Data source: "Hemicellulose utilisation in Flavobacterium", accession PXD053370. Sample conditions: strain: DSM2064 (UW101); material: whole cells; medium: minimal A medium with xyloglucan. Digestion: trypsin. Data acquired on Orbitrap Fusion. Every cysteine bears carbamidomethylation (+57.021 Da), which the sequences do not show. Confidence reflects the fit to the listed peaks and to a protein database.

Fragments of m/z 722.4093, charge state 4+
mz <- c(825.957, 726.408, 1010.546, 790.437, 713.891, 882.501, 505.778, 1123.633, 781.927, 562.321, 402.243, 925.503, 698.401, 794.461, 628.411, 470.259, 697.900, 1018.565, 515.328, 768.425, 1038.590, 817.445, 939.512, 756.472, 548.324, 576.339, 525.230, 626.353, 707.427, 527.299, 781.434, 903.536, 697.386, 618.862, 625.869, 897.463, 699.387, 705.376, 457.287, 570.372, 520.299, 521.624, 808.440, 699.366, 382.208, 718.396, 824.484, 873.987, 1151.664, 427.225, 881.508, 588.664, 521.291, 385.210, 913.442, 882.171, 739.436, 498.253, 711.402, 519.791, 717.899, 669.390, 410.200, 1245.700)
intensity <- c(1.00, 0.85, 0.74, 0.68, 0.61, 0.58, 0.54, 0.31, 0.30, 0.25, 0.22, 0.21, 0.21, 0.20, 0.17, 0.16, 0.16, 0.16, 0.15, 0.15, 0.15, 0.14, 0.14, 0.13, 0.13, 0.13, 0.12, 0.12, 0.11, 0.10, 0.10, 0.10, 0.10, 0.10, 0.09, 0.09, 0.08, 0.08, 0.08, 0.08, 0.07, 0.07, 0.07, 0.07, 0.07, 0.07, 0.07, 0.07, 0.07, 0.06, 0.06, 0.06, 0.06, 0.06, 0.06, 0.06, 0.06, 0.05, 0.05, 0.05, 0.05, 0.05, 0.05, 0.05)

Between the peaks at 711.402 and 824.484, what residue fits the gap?
Difference 113.082, in line with leucine or isoleucine (L/I) (residue mass 113.084).

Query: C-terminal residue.
Residue: lysine (K).

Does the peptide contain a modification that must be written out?
No.

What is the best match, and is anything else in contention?
IEAAKPTIDAILAQGGSVILMSHLGRPK
Probability correct: 0.99

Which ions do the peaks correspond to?
385.210: b4
457.287: y4
470.259: b9(2+)
498.253: PTIDA internal
505.778: b10(2+)
519.791: y9(2+)
527.299: y15(3+)
562.321: b11(2+)
570.372: y5
576.339: y10(2+)
588.664: y17(3+)
618.862: b12(2+)
625.869: y11(2+)
626.353: y18(3+)
669.390: y12(2+)
697.900: y13(2+)
698.401: y13(2+) iso1
707.427: y6
711.402: b7
717.899: precursor-18(4+)
726.408: y14(2+)
781.434: y15-18(2+)
781.927: y15-17(2+)
790.437: y15(2+)
794.461: y7
817.445: y16-17(2+)
824.484: b8
825.957: y16(2+)
873.987: y17-17(2+)
882.171: y26(3+)
882.501: y17(2+)
925.503: y8
939.512: b9
1010.546: b10
1038.590: y9
1123.633: b11
1151.664: y10
Probable second peptide in the scan: QAGGLDFQLLGIGR/2 at m/z 722.90, with y4 402.243, y5 515.328, y6 628.411, y7 756.472, y8 903.536, y9 1018.565, y12 1245.700